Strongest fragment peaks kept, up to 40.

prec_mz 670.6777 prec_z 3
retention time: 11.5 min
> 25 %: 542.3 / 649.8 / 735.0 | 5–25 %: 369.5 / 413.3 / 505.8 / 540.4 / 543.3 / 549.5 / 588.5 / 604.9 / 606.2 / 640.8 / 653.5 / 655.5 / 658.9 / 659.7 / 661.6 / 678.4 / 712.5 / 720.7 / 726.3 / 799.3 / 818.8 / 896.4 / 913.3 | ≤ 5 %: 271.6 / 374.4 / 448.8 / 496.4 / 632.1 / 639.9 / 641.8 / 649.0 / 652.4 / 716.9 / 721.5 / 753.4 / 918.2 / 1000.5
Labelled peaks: 542.3 is y5 | 271.6 is y5(2+) | 655.5 is y6 +I | 712.5 is y7 +G | 799.3 is y8 +S | 913.3 is y9 +N | 1000.5 is y10 +S | 496.4 is b2 +[TMT6plex]-EH | 413.3 is b5(2+) +LES | 505.8 is b7(2+) +AN | 549.5 is b8(2+) +S | 606.2 is b9(2+) +N | 649.8 is b10(2+) +S | 678.4 is b11(2+) +G | 735.0 is b12(2+) +I | 818.8 is b14(2+) +PA | 540.4 is b8-H2O(2+) | 640.8 is b10-H2O(2+) | 726.3 is b12-NH3(2+) or b12-H2O(2+) | 543.3 is y5 13C
Peptide: [TMT6plex]-EHLESANSNSGIPAAQR, high
Chemical formula: C80[13C]4H137N26[15N]O30
Calculated mass: 2009.0129 Da
Mass error: -0.8 ppm
Bonds covered: 9 of 16
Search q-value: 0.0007
From protein: C2 domain-containing protein 5 (C2cd5, Q7TPS5)
Observed mass: 2009.011 Da

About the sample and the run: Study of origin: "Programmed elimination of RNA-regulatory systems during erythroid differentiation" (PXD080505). The study covers Homo sapiens and Mus musculus. Digestion was done with trypsin. Peptides were fragmented with CID. Fragment m/z values are accurate only to about 0.5.